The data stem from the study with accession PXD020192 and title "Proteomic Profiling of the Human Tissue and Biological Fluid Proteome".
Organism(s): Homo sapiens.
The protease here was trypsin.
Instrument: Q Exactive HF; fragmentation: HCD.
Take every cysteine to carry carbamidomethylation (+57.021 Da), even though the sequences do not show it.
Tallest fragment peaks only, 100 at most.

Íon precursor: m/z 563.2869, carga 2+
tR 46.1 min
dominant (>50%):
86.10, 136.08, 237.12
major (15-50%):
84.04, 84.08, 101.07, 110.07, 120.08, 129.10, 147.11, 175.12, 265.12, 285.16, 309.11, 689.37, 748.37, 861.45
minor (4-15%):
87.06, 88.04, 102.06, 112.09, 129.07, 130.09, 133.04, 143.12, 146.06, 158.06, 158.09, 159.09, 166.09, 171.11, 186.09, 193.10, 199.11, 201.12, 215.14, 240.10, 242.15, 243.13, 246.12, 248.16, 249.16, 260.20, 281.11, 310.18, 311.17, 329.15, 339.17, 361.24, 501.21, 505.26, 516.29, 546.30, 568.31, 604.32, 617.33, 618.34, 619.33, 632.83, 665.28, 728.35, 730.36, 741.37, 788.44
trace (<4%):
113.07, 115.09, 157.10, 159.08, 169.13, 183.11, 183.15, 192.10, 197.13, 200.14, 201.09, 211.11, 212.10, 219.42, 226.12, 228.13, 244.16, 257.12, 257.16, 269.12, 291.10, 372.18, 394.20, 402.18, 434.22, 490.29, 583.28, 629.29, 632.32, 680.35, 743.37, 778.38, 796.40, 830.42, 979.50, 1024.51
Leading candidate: TYLEEELTK
Match probability: 0.99
Modifications: none
Explained intensity: 48%
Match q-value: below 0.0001
Precursor neutral mass: 1124.559 Da
Peak labels: y1 at 147.11, y2 at 248.16, y3 at 361.24, y4 at 490.29, y5 at 619.33, y6 at 748.37, y7 at 861.45, y8 at 1024.51, b2 at 265.12, y1-H2O at 129.10, y1-NH3 at 130.09, y6-H2O at 730.36, a2 at 237.12, internal LEE at 372.18, imm E-H2O at 84.04, imm K-NH3 at 84.08, imm L/I at 86.10, imm E at 102.06, imm Y at 136.08